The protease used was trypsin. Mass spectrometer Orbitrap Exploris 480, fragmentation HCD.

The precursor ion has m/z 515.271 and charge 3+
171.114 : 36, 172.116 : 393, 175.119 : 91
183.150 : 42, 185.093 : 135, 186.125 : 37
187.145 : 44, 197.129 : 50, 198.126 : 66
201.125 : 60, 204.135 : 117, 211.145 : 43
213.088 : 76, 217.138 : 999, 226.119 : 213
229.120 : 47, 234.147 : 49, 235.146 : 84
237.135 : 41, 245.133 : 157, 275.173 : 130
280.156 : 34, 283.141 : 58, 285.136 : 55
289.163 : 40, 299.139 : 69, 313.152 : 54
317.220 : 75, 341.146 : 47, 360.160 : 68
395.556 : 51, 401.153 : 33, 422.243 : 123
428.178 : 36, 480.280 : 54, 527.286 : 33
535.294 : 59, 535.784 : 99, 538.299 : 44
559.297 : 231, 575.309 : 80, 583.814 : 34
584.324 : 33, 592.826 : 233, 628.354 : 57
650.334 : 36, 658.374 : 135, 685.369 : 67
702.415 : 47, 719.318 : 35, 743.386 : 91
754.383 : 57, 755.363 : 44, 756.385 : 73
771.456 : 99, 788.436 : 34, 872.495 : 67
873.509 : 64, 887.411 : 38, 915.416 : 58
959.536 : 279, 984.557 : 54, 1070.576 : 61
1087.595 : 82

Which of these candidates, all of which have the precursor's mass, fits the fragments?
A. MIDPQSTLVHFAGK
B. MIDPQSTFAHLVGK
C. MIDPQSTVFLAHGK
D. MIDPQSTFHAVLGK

A: MIDPQSTLVHFAGK. Totals of matched b and y ions: 14 for A, 9 for B, 9 for C and 10 for D.

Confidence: secure
Peak assignments: 217.138 is a2, 959.536 is y9, 592.826 is y11 2+, 559.297 is y5, 226.119 is int. PQ, 245.133 is b2, 185.093 is int. DP-CO, 658.374 is y6, 275.173 is y3, 422.243 is y4, 204.135 is y2, 535.784 is y10-NH3 2+, 771.456 is y7, 1087.595 is y10, 213.088 is int. DP, 360.160 is b3, 872.495 is y8, 198.126 is int. PQ-CO, 1070.576 is y10-NH3, 201.125 is int. ID-CO, 535.294 is y10-H2O 2+, 285.136 is int. HF, 313.152 is int. PQS, 395.556 is y11 3+, 341.146 is int. DPQ, 229.120 is int. ID, 237.135 is int. VH, 186.125 is y2-H2O, 428.178 is int. DPQS, 650.334 is y12 2+, 280.156 is y5 2+, 583.814 is y11-H2O 2+, 527.286 is int. PQSTL